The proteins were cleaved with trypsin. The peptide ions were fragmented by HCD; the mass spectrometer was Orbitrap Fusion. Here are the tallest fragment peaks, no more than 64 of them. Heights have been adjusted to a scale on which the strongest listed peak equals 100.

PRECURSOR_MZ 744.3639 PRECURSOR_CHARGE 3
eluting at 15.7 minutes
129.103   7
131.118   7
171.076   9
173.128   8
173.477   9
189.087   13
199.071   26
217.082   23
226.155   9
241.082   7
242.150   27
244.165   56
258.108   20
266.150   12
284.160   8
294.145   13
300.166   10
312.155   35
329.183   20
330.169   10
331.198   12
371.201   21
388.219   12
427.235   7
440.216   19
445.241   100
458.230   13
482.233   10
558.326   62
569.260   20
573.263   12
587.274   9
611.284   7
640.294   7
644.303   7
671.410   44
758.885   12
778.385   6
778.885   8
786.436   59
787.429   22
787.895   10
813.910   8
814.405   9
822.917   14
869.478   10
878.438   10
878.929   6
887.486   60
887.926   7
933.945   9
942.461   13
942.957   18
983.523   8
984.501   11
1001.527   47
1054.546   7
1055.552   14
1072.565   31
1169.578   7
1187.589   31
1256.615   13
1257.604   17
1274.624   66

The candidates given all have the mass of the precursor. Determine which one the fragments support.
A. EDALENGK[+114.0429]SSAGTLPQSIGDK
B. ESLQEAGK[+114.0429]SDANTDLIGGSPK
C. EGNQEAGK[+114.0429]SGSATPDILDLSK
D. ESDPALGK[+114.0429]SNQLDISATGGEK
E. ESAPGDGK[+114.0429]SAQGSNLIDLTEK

B.

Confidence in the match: 99%
Assigned peaks: y1-H2O = 129.103; a2 = 189.087; b2-H2O = 199.071; b2 = 217.082; y2-H2O = 226.155; internal-LQ = 242.150; y2 = 244.165; internal-QE = 258.108; internal-GK[+114.0429] = 300.166; b3-H2O = 312.155; internal-SLQ = 329.183; b3 = 330.169; y3 = 331.198; y4 = 388.219; y5-H2O = 427.235; b4-H2O = 440.216; y5 = 445.241; b4 = 458.230; y6 = 558.326; b5-H2O = 569.260; b5 = 587.274; b6-H2O = 640.294; y7 = 671.410; y14²⁺ = 758.885; y15-H2O²⁺ = 778.385; y15-NH3²⁺ = 778.885; y8 = 786.436; y16-H2O²⁺ = 813.910; y16-NH3²⁺ = 814.405; y16²⁺ = 822.917; y9-H2O = 869.478; y17-H2O²⁺ = 878.438; y17-NH3²⁺ = 878.929; y9 = 887.486; y18-H2O²⁺ = 942.461; y18-NH3²⁺ = 942.957; y10-H2O = 983.523; y10-NH3 = 984.501; y10 = 1001.527; y11-H2O = 1054.546; y11 = 1072.565; y12-H2O = 1169.578; y12 = 1187.589; y13-H2O = 1256.615; y13-NH3 = 1257.604; y13 = 1274.624